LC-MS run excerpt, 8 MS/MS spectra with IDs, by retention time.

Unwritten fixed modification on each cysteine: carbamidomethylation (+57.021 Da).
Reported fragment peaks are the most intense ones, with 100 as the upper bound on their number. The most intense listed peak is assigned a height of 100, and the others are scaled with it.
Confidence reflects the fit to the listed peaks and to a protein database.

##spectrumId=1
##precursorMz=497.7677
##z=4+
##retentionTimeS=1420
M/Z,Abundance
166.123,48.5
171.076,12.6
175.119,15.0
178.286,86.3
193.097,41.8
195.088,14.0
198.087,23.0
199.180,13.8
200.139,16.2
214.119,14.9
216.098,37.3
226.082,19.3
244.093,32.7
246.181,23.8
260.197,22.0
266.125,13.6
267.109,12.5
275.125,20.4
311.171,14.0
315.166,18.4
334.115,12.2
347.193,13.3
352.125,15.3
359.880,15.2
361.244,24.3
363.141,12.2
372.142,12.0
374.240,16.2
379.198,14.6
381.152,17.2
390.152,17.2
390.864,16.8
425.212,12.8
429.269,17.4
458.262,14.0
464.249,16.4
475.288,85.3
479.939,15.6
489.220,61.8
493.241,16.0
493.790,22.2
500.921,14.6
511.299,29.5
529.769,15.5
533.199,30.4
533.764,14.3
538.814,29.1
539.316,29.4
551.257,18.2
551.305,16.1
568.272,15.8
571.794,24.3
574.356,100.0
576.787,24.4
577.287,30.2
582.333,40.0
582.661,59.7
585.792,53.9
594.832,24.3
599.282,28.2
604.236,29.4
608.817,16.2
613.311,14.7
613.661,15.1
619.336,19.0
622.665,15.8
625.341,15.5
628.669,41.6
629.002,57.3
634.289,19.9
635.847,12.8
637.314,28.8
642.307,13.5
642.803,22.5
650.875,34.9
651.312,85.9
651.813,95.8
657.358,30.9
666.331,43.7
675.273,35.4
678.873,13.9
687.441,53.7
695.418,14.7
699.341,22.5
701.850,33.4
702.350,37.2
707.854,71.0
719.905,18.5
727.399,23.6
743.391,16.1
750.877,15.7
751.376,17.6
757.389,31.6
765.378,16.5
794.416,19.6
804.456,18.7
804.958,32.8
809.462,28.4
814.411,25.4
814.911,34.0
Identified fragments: a2 = 216.098; b2-H2O = 226.082; b2 = 244.093; y2 = 260.197; int(VNT) = 315.166; y3 = 361.244; b3-H2O = 363.141; b3 = 381.152; b11+++ = 390.864; y4-NH3 = 458.262; y4 = 475.288; y13+++ = 479.939; b5 = 551.257; y5 = 574.356; b11-H2O++ = 576.787; b11-H2O++ 13C = 577.287; b11++ = 585.792; y17+++ = 625.341; b12-H2O++ = 642.307; b12-NH3++ = 642.803; y12++ = 650.875; b12++ = 651.312; b12++ 13C = 651.813; y6 = 687.441; b13-NH3++ = 699.341; b13++ = 707.854; b14++ = 757.389; y15++ = 804.456; y15++ 13C = 804.958; b15++ = 814.411; b15++ 13C = 814.911
Proposed peptide: NEHGLHARPGTMLVNTIK (99%)
PTMs: none; Theoretical neutral mass: 1987.0422 Da; Share of listed intensity explained: 40%; Backbone bonds with an ion: 11 of 17

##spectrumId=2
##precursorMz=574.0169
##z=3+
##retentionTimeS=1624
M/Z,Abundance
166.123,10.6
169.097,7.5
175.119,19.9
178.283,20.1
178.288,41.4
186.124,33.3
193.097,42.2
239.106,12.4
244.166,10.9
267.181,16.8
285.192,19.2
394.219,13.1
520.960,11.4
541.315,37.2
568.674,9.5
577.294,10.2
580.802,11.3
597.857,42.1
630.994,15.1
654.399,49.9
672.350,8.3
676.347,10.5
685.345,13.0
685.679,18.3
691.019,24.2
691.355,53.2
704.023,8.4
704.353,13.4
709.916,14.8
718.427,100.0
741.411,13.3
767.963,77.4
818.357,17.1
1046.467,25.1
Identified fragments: b2-NH3 = 169.097; y1 = 175.119; b2 = 186.124; b3-H2O = 267.181; b3 = 285.192; y3-NH3 = 394.219; y10++ = 541.315; y11++ = 597.857; y12++ = 654.399; y13-NH3++ = 709.916; y13++ = 718.427; y14++ = 767.963
Proposed peptide: GKVQLLGSGSILRHVR (90%)
PTMs: none; Theoretical neutral mass: 1719.0268 Da; Share of listed intensity explained: 52%; Backbone bonds with an ion: 6 of 15

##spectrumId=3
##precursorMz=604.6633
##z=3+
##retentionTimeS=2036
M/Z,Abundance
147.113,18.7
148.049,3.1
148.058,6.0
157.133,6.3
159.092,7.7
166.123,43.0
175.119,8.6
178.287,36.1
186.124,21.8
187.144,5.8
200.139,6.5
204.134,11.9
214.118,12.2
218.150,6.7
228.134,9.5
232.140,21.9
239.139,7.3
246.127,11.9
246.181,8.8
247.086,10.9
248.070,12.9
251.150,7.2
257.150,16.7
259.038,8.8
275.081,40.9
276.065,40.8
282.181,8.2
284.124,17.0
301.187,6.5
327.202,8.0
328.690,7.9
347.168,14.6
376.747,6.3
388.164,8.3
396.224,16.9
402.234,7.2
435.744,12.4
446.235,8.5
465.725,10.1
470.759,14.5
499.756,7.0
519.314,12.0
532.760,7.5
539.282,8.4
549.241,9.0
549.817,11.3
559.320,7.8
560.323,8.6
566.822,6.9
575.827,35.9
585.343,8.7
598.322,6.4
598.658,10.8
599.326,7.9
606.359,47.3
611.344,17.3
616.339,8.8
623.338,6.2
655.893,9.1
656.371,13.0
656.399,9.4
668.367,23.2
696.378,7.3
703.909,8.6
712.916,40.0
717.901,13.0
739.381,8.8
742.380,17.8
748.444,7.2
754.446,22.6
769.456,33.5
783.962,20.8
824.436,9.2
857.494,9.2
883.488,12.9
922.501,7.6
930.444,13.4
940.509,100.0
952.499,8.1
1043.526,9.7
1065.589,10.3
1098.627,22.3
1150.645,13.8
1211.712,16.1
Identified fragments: y1 = 147.113; y3++ = 166.123; y2-H2O = 200.139; y2 = 218.150; a3 = 247.086; b3 = 275.081; int(PLA) = 282.181; int(INV) = 327.202; b4 = 388.164; y10++ = 549.817; p-H2O+++ = 598.658; y11++ = 606.359; y12++ = 655.893; y12++ 13C = 656.399; y13-H2O++ = 703.909; y13++ = 712.916; y14++ = 769.456; b16-H2O++ = 824.436; y10 = 1098.627; y11 = 1211.712
Proposed peptide: GGCINVLTTQRPSPLAK (99%)
PTMs: only the fixed ones; Theoretical neutral mass: 1810.9724 Da; Share of listed intensity explained: 30%; Backbone bonds with an ion: 8 of 16

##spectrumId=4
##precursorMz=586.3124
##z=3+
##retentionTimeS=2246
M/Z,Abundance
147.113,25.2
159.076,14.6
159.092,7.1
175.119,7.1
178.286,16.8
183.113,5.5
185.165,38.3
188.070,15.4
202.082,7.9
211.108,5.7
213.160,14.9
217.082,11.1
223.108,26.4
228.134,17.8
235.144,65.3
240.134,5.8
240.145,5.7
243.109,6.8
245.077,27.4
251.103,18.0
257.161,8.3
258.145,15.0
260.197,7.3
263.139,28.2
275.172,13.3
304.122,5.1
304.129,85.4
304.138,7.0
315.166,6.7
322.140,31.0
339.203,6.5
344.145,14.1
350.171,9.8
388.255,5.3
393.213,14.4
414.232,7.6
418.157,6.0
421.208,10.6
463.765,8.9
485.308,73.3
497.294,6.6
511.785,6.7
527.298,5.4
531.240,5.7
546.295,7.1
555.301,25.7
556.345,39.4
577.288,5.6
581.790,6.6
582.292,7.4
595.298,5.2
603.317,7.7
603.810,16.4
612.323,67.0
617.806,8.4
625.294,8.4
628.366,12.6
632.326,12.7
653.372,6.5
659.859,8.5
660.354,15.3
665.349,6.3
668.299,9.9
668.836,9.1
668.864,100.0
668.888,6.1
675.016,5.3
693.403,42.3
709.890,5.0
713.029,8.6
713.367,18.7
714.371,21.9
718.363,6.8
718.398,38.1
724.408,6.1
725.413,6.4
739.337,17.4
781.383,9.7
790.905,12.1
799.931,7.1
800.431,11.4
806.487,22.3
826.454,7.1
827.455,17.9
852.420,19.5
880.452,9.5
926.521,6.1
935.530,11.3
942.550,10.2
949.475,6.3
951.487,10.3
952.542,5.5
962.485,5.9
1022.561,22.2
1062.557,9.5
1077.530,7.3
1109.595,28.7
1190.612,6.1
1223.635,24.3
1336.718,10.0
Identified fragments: y1 = 147.113; b2 = 159.076; int(VL-CO) = 185.165; int(NS) = 202.082; int(VL) = 213.160; int(SE) = 217.082; int(SY-CO) = 223.108; int(LN) = 228.134; int(YV-CO) = 235.144; int(SY) = 251.103; y2-H2O = 257.161; y2-NH3 = 258.145; int(YV) = 263.139; y2 = 275.172; b3-H2O = 304.129; int(LNS) = 315.166; b3 = 322.140; int(PLQ) = 339.203; int(SYV) = 350.171; y3 = 388.255; a4 = 393.213; int(VLNS) = 414.232; int(NSSE) = 418.157; b4 = 421.208; y4 = 485.308; y9++ = 511.785; y10-H2O++ = 546.295; y10++ = 555.301; y5 = 556.345; y11-H2O++ = 603.317; y11-NH3++ = 603.810; y11++ = 612.323; y12-H2O++ = 659.859; y12-NH3++ = 660.354; y12++ = 668.864; y6 = 693.403; y13-NH3++ = 709.890; y13++ = 718.398; y14++ = 799.931; y14++ 13C = 800.431; y7 = 806.487; y8 = 935.530; y9 = 1022.561; y10 = 1109.595; y11 = 1223.635; y12 = 1336.718
Proposed peptide: ASYVLNSSELHAPLQK (99%)
PTMs: none; Theoretical neutral mass: 1755.9155 Da; Share of listed intensity explained: 68%; Backbone bonds with an ion: 14 of 15

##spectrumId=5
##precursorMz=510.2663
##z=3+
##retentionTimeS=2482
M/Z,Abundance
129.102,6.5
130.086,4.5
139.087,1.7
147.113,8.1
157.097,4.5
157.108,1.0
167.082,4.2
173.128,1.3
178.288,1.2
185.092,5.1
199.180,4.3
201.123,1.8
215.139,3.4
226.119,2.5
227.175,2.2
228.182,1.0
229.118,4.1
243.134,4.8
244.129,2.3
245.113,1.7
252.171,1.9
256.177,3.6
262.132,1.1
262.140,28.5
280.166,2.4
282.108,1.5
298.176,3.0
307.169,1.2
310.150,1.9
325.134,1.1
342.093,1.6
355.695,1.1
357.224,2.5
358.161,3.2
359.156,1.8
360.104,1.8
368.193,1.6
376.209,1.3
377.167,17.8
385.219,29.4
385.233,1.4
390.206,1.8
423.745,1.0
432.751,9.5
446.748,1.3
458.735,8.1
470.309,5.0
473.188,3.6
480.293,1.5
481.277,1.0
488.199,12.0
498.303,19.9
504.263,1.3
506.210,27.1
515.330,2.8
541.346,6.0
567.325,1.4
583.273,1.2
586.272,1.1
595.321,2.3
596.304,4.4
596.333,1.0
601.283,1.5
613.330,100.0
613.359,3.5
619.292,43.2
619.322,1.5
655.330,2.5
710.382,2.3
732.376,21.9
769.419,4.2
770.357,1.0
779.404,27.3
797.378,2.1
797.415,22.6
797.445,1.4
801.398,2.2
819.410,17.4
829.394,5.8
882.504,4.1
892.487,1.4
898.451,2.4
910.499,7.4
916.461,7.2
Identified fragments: y1-H2O = 129.102; y1-NH3 = 130.086; y1 = 147.113; int(PS-CO) = 157.097; int(PS-H2O) = 167.082; int(SL-CO) = 173.128; int(PS) = 185.092; int(LL-CO) = 199.180; int(SL) = 201.123; int(EI-CO) = 215.139; int(LL) = 227.175; a2 = 228.182; int(VE) = 229.118; int(EI) = 243.134; y2-H2O = 244.129; y2-NH3 = 245.113; b2 = 256.177; y2 = 262.140; int(PSL-H2O) = 280.166; int(PSL) = 298.176; b5++ = 307.169; y5++ = 310.150; int(EDD-H2O) = 342.093; b6++ = 355.695; a3 = 357.224; int(EID) = 358.161; y3-H2O = 359.156; int(EDD) = 360.104; b3-NH3 = 368.193; y3 = 377.167; b3 = 385.219; b7-H2O++ = 390.206; b8-H2O++ = 446.748; y8++ = 458.735; a4 = 470.309; int(LEDD) = 473.188; b4-H2O = 480.293; b4-NH3 = 481.277; y4-H2O = 488.199; b4 = 498.303; p-H2O+++ = 504.263; y4 = 506.210; b5-H2O = 595.321; b5-NH3 = 596.304; y5-H2O = 601.283; b5 = 613.330; y5 = 619.292; int(PSLLED) = 655.330; b6 = 710.382; y6 = 732.376; a7 = 769.419; b7-H2O = 779.404; b7 = 797.415; y7-H2O = 801.398; y7 = 819.410; a8 = 882.504; b8-H2O = 892.487; y8-H2O = 898.451; b8 = 910.499; y8 = 916.461
Proposed peptide: RVEIDPSLLEDDK (99%)
PTMs: none; Theoretical neutral mass: 1527.7781 Da; Share of listed intensity explained: 91%; Backbone bonds with an ion: 11 of 12

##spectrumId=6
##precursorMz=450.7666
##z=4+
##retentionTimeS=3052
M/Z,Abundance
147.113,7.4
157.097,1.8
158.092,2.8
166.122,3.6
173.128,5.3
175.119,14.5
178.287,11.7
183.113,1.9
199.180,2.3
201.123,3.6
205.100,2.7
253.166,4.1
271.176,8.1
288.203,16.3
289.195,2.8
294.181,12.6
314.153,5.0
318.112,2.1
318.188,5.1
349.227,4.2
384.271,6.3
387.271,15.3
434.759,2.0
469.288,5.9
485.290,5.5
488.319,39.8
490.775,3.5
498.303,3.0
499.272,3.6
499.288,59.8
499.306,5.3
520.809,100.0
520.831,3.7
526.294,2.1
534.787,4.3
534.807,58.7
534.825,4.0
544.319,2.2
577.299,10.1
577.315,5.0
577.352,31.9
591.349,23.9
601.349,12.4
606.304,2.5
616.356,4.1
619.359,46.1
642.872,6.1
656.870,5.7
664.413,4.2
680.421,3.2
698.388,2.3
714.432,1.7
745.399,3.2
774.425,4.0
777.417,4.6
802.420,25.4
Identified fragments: y1-NH3 = 158.092; int(TV-CO) = 173.128; y1 = 175.119; int(TV-H2O) = 183.113; int(TV) = 201.123; b2-NH3 = 253.166; b5++ = 271.176; y2 = 288.203; b6++ = 349.227; y3 = 387.271; y4 = 488.319; b8-NH3++ = 490.775; b8++ = 499.288; b9-NH3++ = 526.294; b9++ = 534.807; b10++ = 591.349; y5-H2O = 601.349; y5 = 619.359; b11++ = 656.870; b6-NH3 = 680.421; b12-H2O++ = 698.388; y6-H2O = 714.432
Proposed peptide: IRSAIRWNAIMTVLR (99%)
PTMs: none; Theoretical neutral mass: 1799.0352 Da; Share of listed intensity explained: 52%; Backbone bonds with an ion: 9 of 14

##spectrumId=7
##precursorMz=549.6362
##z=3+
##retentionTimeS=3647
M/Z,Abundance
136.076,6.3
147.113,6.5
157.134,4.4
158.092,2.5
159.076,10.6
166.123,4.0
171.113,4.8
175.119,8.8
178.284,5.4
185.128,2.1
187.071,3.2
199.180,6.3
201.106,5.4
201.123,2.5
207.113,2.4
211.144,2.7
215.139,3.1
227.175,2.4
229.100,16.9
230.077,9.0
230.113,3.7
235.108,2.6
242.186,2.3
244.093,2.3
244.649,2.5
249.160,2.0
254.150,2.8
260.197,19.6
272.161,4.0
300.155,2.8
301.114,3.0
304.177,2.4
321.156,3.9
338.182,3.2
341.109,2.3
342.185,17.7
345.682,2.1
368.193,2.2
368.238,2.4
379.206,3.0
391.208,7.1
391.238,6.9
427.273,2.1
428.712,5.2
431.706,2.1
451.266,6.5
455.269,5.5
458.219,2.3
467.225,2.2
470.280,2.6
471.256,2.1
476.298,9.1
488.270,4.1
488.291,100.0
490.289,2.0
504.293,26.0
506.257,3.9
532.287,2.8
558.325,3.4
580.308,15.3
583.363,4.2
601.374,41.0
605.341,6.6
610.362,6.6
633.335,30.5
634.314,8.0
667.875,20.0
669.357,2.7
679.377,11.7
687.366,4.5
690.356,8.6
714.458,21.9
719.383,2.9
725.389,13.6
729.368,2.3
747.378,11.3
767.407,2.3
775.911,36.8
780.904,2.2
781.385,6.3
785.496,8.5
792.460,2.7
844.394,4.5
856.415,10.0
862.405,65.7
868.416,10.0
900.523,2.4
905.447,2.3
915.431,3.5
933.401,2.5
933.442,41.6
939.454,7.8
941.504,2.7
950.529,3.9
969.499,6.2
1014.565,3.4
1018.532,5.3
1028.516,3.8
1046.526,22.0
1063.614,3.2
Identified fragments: y1 = 147.113; int(AL-CO) = 157.134; int(EG-CO) = 159.076; int(AL) = 185.128; int(EG) = 187.071; int(LI-CO) = 199.180; int(PM-CO) = 201.106; int(SL) = 201.123; int(FS-CO) = 207.113; int(IP) = 211.144; int(LI) = 227.175; int(PM) = 229.100; int(GGD) = 230.077; int(FS) = 235.108; y2-H2O = 242.186; int(EGG) = 244.093; y4++ = 244.649; y2 = 260.197; int(LEG) = 300.155; int(GGDA) = 301.114; b2 = 304.177; int(IPM) = 342.185; b6++ = 345.682; b3 = 391.208; y3 = 391.238; b8++ = 431.706; int(LIPM) = 455.269; b9-H2O++ = 458.219; b9++ = 467.225; y4-H2O = 470.280; a4 = 476.298; y4 = 488.291; b4 = 504.293; b11++ = 580.308; y5 = 601.374; a5 = 605.341; b5 = 633.335; b6 = 690.356; y6 = 714.458; a7 = 719.383; b7-H2O = 729.368; b7 = 747.378; y7 = 785.496; b8-H2O = 844.394; b8 = 862.405; y8 = 900.523; a9 = 905.447; b9-H2O = 915.431; b9 = 933.442; y10 = 1014.565; a10 = 1018.532; b10-H2O = 1028.516; b10 = 1046.526
Proposed peptide: RFSLEGGDALIPMLK (99%)
PTMs: none; Theoretical neutral mass: 1645.8862 Da; Share of listed intensity explained: 69%; Backbone bonds with an ion: 13 of 14

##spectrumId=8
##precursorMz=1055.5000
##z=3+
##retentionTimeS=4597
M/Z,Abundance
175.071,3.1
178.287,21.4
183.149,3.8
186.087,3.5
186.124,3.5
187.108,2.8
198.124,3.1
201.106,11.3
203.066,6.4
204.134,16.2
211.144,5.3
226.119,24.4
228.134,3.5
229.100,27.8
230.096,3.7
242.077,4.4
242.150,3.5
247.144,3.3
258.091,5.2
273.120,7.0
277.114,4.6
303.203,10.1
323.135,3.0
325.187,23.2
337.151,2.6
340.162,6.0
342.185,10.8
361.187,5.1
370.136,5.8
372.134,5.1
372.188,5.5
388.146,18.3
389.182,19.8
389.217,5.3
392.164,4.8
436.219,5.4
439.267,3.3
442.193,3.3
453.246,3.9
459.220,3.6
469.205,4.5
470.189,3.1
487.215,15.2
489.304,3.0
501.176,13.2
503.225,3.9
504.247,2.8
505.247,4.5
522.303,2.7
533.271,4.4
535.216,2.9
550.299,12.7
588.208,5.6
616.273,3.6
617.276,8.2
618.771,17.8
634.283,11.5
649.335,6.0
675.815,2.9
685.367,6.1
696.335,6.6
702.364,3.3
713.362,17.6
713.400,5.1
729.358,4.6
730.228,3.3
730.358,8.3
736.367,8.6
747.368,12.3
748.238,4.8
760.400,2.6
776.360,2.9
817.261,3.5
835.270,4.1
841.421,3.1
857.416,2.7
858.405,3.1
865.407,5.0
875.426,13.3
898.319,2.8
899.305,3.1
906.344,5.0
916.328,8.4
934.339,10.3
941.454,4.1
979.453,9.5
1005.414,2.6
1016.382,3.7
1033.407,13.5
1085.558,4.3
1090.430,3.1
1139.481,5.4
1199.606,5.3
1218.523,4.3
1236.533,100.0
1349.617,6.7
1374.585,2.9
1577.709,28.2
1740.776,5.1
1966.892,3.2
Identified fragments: a2 = 175.071; int(PL-CO) = 183.149; int(GQ) = 186.087; y2-H2O = 186.124; y2-NH3 = 187.108; int(QP-CO) = 198.124; int(PM-CO) = 201.106; b2 = 203.066; y2 = 204.134; int(PL) = 211.144; int(QP) = 226.119; int(QV) = 228.134; int(PM) = 229.100; int(PC-CO) = 230.096; b3-H2O = 242.077; int(LQ) = 242.150; int(VF) = 247.144; int(PC) = 258.091; int(SGQ) = 273.120; y3 = 303.203; int(PLN) = 325.187; int(NPQ) = 340.162; int(PMI) = 342.185; b4-H2O = 370.136; int(PCN) = 372.134; int(SGQV) = 372.188; b4 = 388.146; int(PQY) = 389.182; int(FLQ) = 389.217; int(YPM) = 392.164; int(QPLN) = 453.246; a5 = 459.220; b5-H2O = 469.205; b5-NH3 = 470.189; b5 = 487.215; y5 = 489.304; int(PCNE) = 501.176; int(NPQY) = 503.225; int(YPMI) = 505.247; int(PLNPQ) = 550.299; int(PCNES) = 588.208; b6-H2O = 616.273; int(PQYPM) = 617.276; y11++ = 618.771; b6 = 634.283; y6 = 649.335; int(PLNPQY) = 713.362; b7-H2O = 729.358; int(PQYPMI) = 730.358; y7 = 736.367; b7 = 747.368; int(PCNESC) = 748.238; b8-H2O = 857.416; b8-NH3 = 858.405; y8 = 865.407; b8 = 875.426; y9 = 979.453; b10 = 1085.558; y10 = 1139.481; b11 = 1199.606; y11-H2O = 1218.523; y11 = 1236.533; y12 = 1349.617; y14 = 1577.709; y15 = 1740.776
Proposed peptide: DSGQVFLQPLNPQYPMIPCNESCSVVGK (99%)
PTMs: only the fixed ones; Theoretical neutral mass: 3163.4777 Da; Share of listed intensity explained: 79%; Backbone bonds with an ion: 20 of 27

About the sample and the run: The sample material stems from Escherichia coli. The study develops and validates false-discovery-rate estimation for protein-protein interactions identified by crosslinking mass spectrometry in E. coli. In this dataset, complexes affinity-purified from E. coli K12 strains with endogenously SPA-tagged RpoB, NusG or YacL were crosslinked with the photoactivatable crosslinker sulfo-SDA. Crosslinked peptides were separated by size exclusion and acquired per fraction in duplicate injections to map the binding site of YacL on RNA polymerase. Sample conditions: run type: fraction series; strain: K12; material: affinity pull-down eluate from cell lysate; genotype: SPA-tagged yacL; treatment: anti-FLAG pull-down, bait YacL; extract: sulfo-SDA crosslinked tryptic peptides, peptide size exclusion fraction; fraction: SEC fraction 09. Protein digestion was performed with trypsin. The instrument in this experiment was Orbitrap Fusion Lumos.